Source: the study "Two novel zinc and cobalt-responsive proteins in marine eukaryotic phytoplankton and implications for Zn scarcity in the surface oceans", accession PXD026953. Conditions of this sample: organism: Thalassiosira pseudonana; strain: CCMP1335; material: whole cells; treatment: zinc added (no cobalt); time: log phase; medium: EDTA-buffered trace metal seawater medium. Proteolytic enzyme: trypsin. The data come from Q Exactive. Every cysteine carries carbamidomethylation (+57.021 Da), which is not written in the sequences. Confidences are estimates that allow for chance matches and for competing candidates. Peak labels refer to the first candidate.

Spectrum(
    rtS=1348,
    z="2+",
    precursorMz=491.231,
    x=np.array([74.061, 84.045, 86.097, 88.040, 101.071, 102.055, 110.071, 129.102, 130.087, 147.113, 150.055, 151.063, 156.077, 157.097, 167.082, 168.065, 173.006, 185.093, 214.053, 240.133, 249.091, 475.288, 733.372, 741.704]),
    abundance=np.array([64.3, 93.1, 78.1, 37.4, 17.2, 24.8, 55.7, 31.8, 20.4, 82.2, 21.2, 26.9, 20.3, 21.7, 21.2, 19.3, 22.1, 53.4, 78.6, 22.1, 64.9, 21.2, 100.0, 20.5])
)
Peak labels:
a1: 74.061
imm E-H2O: 84.045
imm L/I: 86.097
imm Q: 101.071
imm E: 102.055
y1-H2O: 129.102
y1-NH3: 130.087
y1: 147.113
b2-CH4SO: 185.093
b2: 249.091
y4: 475.288
y6: 733.372
Best match: TM[Oxidation]EESLQK (prob. 0.90)
Modifications: oxidation on M2; Intensity explained: 64%; Precursor neutral mass: 980.447 Da; Order taken from the database: T1-M2, S5-Q7